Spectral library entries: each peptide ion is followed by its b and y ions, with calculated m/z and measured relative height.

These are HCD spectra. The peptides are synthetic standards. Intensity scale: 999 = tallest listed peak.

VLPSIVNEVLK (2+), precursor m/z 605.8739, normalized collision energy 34
147.113 372 y(1)
213.160 301 b(2)
260.197 181 y(2)
499.798 973 y(9)++
602.351 251 y(5)
701.419 443 y(6)
814.503 392 y(7)
901.535 999 y(8)
998.588 622 y(9)

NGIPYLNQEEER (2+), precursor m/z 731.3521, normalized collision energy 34
172.072 294 b(2)
175.119 98 y(1)
285.156 250 b(3)
304.162 37 y(2)
382.208 9 b(4)
433.204 23 y(3)
562.247 20 y(4)
589.278 93 y(9)++
690.305 25 y(5)
804.348 110 y(6)
917.432 137 y(7)
1080.496 87 y(8)
1177.548 999 y(9)
1290.632 3 y(10)

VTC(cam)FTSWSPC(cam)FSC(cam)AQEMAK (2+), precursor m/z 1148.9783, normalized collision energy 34
147.113 108 y(1)
201.123 96 b(2)
218.150 56 y(2)
349.190 116 y(3)
361.154 136 b(3)
478.233 131 y(4)
508.222 49 b(4)
606.292 124 y(5)
609.270 70 b(5)
677.329 181 y(6)
696.302 40 b(6)
837.359 200 y(7)
924.391 277 y(8)
1071.460 166 y(9)
1231.490 84 y(10)
1328.543 999 y(11)
1415.575 649 y(12)
1601.655 112 y(13)
1688.687 148 y(14)
1789.734 78 y(15)

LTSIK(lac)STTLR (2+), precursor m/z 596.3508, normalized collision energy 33
175.119 105 y(1)
215.139 159 b(2)
288.203 31 y(2)
302.171 50 b(3)
389.227 114 y(6)++
389.251 50 y(3)
415.255 15 b(4)
445.769 89 y(7)++
489.285 23 y(8)++
490.298 139 y(4)
509.295 5 b(9)++
539.809 11 y(9)++
577.330 735 y(5)
777.446 999 y(6)
890.531 254 y(7)
977.563 898 y(8)
1078.610 185 y(9)